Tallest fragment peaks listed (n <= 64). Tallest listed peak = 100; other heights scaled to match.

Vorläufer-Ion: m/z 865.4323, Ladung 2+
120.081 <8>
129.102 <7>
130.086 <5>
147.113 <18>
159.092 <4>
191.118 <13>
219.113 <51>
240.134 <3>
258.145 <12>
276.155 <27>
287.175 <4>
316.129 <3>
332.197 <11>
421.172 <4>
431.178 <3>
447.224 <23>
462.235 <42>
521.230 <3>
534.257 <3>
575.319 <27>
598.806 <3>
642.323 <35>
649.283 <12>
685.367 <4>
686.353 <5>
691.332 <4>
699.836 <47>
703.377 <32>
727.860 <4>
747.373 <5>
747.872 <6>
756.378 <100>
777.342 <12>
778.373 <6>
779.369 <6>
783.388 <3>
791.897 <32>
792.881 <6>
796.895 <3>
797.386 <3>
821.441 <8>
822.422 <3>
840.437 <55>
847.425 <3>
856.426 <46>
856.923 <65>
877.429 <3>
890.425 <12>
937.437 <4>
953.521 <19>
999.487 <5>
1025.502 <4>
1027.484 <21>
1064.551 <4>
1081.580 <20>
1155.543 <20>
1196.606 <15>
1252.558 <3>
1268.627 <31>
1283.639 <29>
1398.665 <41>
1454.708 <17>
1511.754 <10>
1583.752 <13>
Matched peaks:
- y12^2, 756.378
- p-NH3^2, 856.923
- y6, 840.437
- b2, 219.113
- y11^2, 699.836
- p-H2O^2, 856.426
- y3, 462.235
- y11, 1398.665
- y10^2, 642.323
- y13^2, 791.897
- y5, 703.377
- b11, 1268.627
- y10, 1283.639
- y2, 276.155
- y4, 575.319
- b4, 447.224
- b9, 1027.484
- b10, 1155.543
- y8, 1081.580
- y7, 953.521
- y1, 147.113
- b12, 1454.708
- y9, 1196.606
- b13, 1583.752
- a2, 191.118
- y2-H2O, 258.145
- b8, 890.425
- b7, 777.342
- b6, 649.283
- b3, 332.197
- y12, 1511.754
- F immonium, 120.081
- y1-H2O, 129.102
- y12-NH3^2, 747.872
- y5-NH3, 686.353
- y12-H2O^2, 747.373
- a9, 999.487
- y1-NH3, 130.086
- b12^2, 727.860
- y8-NH3, 1064.551
- y5-H2O, 685.367
- W immonium, 159.092
- y6-H2O, 822.422
- b5, 534.257
- WE internal, 316.129
- IDSD internal, 431.178
- y9^2, 598.806
Possible peptides:
1) FAIDSDQLHQLWEK - very strong, 99%
Modified residues: none; Calculated monoisotopic mass: 1728.8471 Da; Intensity explained: 93%; Measured neutral mass: 1728.850 Da

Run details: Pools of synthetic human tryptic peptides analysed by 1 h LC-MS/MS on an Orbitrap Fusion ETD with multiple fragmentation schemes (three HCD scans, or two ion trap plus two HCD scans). Recorded for this sample: run type: standard. These are HCD spectra. Material: synthetic peptides.